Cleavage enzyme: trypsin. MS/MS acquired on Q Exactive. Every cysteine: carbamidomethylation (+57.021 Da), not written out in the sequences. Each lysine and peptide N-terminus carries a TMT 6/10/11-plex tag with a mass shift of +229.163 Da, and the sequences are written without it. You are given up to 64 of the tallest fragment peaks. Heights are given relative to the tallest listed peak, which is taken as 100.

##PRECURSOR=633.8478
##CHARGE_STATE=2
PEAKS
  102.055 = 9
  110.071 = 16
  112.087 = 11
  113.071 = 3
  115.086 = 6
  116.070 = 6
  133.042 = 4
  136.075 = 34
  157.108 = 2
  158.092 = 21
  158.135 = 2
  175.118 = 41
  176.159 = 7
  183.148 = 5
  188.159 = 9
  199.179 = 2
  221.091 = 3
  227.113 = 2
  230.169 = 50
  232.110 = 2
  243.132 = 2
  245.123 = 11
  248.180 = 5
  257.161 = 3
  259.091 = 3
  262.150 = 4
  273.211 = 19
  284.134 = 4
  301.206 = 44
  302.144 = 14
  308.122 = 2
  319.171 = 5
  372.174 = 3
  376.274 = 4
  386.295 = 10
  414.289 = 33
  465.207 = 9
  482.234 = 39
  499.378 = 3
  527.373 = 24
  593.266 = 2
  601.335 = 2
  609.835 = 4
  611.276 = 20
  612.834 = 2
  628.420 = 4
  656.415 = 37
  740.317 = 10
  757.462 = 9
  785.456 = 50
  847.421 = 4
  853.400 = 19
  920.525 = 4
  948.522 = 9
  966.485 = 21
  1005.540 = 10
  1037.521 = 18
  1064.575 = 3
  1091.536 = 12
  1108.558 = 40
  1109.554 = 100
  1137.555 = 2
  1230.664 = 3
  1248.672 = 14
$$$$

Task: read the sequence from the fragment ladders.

Neutral precursor mass: 1265.681 Da, from m/z 633.8478 at charge 2+.

y ions read from the C-terminal end; the starting point is water plus a proton (19.018):
y1 175.118: +156.100 = R
y2 262.150: +87.032 = S
y3 319.171: +57.021 = G
y4 482.234: +163.063 = Y
y5 611.276: +129.042 = E
y6 740.317: +129.041 = E
y7 853.400: +113.083 = L/I
y8 966.485: +113.085 = L/I
Difference between MH+ and the last y ion: 300.20 = A with the terminal +229.16

For the b series, read from the N-terminus and start from a proton (1.007):
b1 301.206: +300.199 = A with the terminal +229.16
b2 414.289: +113.083 = L/I
b3 527.373: +113.084 = L/I
b4 656.415: +129.042 = E
b5 785.456: +129.041 = E
b6 948.522: +163.066 = Y
b7 1005.540: +57.018 = G
From the last b ion to the whole peptide (MH+, less water): 243.14 = maybe R + S; order not shown

The peptide that matches is AIIEEYGSR, with a calculated mass of 1265.682 Da. Note that the steps do not separate L from I.

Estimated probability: 99%
Peak assignments: 175.118 -> y1; 262.150 -> y2; 319.171 -> y3; 482.234 -> y4; 611.276 -> y5; 740.317 -> y6; 853.400 -> y7; 966.485 -> y8; 301.206 -> b1; 414.289 -> b2; 527.373 -> b3; 656.415 -> b4; 785.456 -> b5; 948.522 -> b6; 1005.540 -> b7; 157.108 -> y1-H2O; 158.092 -> y1-NH3; 245.123 -> y2-NH3; 302.144 -> y3-NH3; 465.207 -> y4-NH3; 593.266 -> y5-H2O; 273.211 -> a1; 386.295 -> a2; 499.378 -> a3; 628.420 -> a4; 757.462 -> a5; 920.525 -> a6; 221.091 -> YG internal; 243.132 -> IE internal; 259.091 -> EE internal; 308.122 -> YGS internal; 372.174 -> IEE internal; 102.055 -> Imm-E; 112.087 -> Imm-R-NH3; 136.075 -> Imm-Y; 230.169 -> tag ion